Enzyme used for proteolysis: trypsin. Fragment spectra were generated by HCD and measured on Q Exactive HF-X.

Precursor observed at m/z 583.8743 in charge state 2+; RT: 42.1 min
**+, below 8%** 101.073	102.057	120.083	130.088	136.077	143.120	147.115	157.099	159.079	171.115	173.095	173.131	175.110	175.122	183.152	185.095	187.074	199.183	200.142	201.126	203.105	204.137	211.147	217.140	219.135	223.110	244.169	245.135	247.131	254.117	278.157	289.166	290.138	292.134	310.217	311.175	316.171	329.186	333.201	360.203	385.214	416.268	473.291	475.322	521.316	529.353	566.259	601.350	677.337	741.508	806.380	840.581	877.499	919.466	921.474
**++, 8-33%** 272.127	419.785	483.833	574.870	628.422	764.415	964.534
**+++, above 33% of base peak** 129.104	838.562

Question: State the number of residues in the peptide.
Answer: The peptide has 10 residues.

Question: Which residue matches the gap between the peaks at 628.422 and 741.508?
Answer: Gap: 113.086 | Match: leucine or isoleucine (L/I) | Residue mass: 113.084

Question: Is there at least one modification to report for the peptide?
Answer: No reportable modification.

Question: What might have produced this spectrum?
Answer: EAKPIVIQLR
Chance of being right: 99%
Other candidates: none in contention

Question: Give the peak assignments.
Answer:
175.122 → y1
416.268 → y3
529.353 → y4
628.422 → y5
741.508 → y6
838.562 → y7
419.785 → y7^2
483.833 → y8^2
329.186 → b3
475.322 → y8-17^2
311.175 → b3-18
521.316 → b5-18
102.057 → a1
173.095 → a2
574.870 → precursor-18^2
310.217 → internal-PIV
101.073 → imm. Q
Apparently also in the isolation window: TTSIYQLANR, 2+, precursor 583.82. Ions: b2 203.105, y2 289.166, b3 290.138, y3 360.203, y4 473.291, y5 601.350, y6 764.415, y7 877.499, y8 964.534